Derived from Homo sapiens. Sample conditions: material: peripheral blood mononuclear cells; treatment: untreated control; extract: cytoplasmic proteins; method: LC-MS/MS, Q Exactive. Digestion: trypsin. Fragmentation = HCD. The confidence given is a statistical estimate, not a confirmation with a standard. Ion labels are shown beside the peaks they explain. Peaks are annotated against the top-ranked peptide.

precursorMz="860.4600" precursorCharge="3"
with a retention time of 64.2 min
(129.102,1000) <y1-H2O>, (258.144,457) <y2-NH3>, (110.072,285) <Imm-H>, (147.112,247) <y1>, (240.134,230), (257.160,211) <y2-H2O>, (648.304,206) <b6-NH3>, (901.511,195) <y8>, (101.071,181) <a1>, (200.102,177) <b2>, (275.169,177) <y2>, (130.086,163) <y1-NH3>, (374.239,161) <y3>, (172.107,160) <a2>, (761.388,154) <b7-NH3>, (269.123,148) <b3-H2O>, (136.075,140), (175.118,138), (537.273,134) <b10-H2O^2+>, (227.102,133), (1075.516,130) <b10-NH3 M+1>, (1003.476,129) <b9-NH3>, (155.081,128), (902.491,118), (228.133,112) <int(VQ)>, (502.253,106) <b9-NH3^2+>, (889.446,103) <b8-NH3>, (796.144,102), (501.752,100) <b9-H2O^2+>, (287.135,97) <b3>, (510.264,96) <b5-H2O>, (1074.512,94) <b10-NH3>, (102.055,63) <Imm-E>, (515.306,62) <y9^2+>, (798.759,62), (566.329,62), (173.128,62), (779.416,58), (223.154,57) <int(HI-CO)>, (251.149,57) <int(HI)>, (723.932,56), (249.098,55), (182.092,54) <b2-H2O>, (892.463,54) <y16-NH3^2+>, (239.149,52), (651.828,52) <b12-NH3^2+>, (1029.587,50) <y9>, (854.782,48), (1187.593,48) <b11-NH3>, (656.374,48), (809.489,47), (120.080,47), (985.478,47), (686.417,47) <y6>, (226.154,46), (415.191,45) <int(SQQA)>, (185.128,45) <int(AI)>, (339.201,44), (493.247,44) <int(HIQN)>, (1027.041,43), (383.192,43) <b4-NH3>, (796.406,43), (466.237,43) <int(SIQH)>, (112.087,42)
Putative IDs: {"QASIQHIQNAIDTEKSQQALVQK isolated at M+1": 0.90}
PTMs: none
Elemental formula: C109H184N34O38
Calculated mass: 2577.3511 Da
Protein match: ATP synthase peripheral stalk subunit b, mitochondrial (ATP5PB, P24539)
Residues: 140-162
Organism: Homo sapiens
Observed mass: 2578.358 Da (M+1 peak)